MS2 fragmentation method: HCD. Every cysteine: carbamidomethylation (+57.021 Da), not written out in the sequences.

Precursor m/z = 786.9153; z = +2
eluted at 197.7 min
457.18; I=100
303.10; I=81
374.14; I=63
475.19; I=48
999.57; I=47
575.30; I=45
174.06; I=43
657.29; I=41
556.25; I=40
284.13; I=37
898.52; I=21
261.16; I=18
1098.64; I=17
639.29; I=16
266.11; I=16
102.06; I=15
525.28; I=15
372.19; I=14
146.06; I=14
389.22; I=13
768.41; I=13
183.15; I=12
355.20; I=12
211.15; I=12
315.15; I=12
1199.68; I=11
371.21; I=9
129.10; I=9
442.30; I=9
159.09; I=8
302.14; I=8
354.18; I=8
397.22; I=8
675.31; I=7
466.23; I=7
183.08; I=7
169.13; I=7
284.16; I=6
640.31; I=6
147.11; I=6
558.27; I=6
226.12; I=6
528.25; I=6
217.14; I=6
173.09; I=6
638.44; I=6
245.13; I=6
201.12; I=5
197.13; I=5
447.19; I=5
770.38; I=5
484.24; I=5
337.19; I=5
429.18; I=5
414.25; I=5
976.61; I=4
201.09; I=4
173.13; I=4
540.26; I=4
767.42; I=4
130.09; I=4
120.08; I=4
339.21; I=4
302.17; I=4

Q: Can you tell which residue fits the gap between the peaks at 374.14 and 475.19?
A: The gap is 101.05, which matches threonine (T), residue mass 101.05.

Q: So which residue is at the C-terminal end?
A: Lysine, K.

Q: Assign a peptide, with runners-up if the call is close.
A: (+42.01)-MEATVTIPIWQNK
How sure: 0.99
Next best: none in contention

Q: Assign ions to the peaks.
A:
147.11,y1+
261.16,y2+
389.22,y3+
575.30,y4+
898.52,y7+
999.57,y8+
1098.64,y9+
1199.68,y10+
174.06,b1+
303.10,b2+
374.14,b3+
475.19,b4+
675.31,b6+
129.10,y1-H2O+
130.09,y1-NH3+
371.21,y3-H2O+
372.19,y3-NH3+
558.27,y4-NH3+
768.41,y6-NH3+
457.18,b4-H2O+
556.25,b5-H2O+
657.29,b6-H2O+
770.38,b7-H2O+
146.06,a1+
447.19,a4+
173.09,internal AT
173.13,internal TV-CO
183.08,internal EA-H2O
183.15,internal IP-CO
201.09,internal EA
201.12,internal TV
211.15,internal IP
284.13,internal EAT-H2O
284.16,internal TVT-H2O
302.14,internal EAT
302.17,internal TVT
315.15,internal WQ
397.22,internal PIW
525.28,internal PIWQ
102.06,E immonium
159.09,W immonium

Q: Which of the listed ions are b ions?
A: b1, b2, b3, b4 and b6.

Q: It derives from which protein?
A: Mitochondrial fission regulator 1-like (MTFR1L, Q9H019), residues 4 to 16.

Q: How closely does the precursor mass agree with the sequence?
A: The calculated value is m/z 786.9082, and the resulting error is +9.1 ppm.

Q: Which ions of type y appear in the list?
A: y1, y2, y3, y4, y7, y8, y9 and y10.